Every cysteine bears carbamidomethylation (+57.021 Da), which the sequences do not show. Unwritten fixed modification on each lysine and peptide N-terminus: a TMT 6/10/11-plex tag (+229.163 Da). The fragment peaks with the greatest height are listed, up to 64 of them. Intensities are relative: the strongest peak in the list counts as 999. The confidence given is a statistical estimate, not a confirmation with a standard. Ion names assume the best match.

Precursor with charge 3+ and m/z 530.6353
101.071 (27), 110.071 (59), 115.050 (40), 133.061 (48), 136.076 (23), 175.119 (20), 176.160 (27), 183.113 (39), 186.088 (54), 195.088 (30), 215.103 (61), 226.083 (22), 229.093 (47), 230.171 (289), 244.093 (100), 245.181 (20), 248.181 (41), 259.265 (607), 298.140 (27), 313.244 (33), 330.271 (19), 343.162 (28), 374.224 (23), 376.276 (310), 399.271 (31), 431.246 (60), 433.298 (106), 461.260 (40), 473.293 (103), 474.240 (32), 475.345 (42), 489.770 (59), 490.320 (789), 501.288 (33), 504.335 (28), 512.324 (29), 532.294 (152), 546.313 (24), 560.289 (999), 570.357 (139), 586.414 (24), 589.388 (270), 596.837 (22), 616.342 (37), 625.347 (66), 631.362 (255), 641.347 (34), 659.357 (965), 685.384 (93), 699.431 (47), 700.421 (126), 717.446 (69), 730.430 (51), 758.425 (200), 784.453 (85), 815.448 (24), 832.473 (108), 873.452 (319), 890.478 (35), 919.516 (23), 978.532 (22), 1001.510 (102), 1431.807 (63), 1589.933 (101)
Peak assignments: y1 +K = 376.276, y2 +N = 490.320, y3 +V = 589.388, y4 +Q = 717.446, y5 +D = 832.473, b2 +GS = 374.224, b3 +G = 431.246, b4 +E = 560.289, b5 +V = 659.357, b6 +V = 758.425, b7 +D = 873.452, b8 +Q = 1001.510, y2-NH3 = 473.293, y4-H2O = 699.431, y4-NH3 = 700.421, y5-NH3 = 815.448, b5-H2O = 641.347, a4 = 532.294, a5 = 631.362, a6 = 730.430, int. VD = 215.103, int. DQ = 244.093, int. VDQ = 343.162, imm Q = 101.071, cleaved tag = 230.171
ID: GSGEVVDQVNK (firm)
Elemental formula: C62[13C]8H118N16[15N]2O23; Calculated mass: 1588.8826 Da; Matched intensity: 71%; Cleavages seen: 9 of 10; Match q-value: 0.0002; Taxon: Bacillus subtilis; Precursor neutral mass: 1588.884 Da; Residues the ladder does not order: G1-S2

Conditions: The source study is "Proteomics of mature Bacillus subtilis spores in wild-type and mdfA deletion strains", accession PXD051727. The biological source of the sample is Bacillus subtilis PY79. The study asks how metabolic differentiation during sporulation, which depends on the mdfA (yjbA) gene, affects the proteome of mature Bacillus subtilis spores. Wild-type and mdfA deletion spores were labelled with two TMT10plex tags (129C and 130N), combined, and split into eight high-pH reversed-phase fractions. The protease here was trypsin. The experiment used Orbitrap Fusion as its mass spectrometer.